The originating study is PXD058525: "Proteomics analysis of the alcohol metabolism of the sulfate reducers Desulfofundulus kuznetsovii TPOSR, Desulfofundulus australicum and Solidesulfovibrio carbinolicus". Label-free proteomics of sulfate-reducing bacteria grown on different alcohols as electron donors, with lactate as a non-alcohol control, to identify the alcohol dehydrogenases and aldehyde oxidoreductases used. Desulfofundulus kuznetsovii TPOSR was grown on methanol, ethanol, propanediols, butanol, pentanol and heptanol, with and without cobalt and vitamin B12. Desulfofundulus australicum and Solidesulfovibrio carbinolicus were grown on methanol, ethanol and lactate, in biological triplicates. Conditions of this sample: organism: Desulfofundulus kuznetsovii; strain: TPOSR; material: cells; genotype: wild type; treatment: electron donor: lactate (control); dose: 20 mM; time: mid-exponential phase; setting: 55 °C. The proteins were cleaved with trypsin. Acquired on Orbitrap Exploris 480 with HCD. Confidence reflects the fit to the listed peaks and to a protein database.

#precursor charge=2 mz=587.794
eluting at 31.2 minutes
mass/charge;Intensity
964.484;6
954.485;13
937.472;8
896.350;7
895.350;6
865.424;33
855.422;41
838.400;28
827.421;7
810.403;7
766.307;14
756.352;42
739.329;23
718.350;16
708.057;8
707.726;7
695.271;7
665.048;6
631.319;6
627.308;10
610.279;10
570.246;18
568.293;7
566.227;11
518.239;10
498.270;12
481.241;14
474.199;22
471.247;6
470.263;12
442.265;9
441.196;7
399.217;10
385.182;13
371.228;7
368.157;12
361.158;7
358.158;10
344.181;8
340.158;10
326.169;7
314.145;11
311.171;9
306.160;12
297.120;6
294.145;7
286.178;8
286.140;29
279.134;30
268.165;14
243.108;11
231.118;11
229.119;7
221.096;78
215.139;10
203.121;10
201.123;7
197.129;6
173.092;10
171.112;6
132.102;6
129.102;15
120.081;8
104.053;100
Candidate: AGNAALEEVVMA
Assignment confidence: 65%
Next best: AGNAAIEEVVMA (35%)
The I/L forms fit the peaks equally well.
Observed mass: 1173.573 Da
Fragment ions for the leading candidate:
y2: 221.096
b3: 243.108
b4: 314.145
b5: 385.182
b6: 498.270
b7: 627.308
b8: 756.352
b9: 855.422
b10: 954.485
b4-NH3: 297.120
b5-NH3: 368.157
b6-NH3: 481.241
b7-NH3: 610.279
b8-NH3: 739.329
b9-NH3: 838.400
b10-NH3: 937.472
a9: 827.421
internal-EV-CO: 201.123
internal-EV: 229.119
internal-EEV: 358.158
internal-LEEV: 471.247
imm(M): 104.053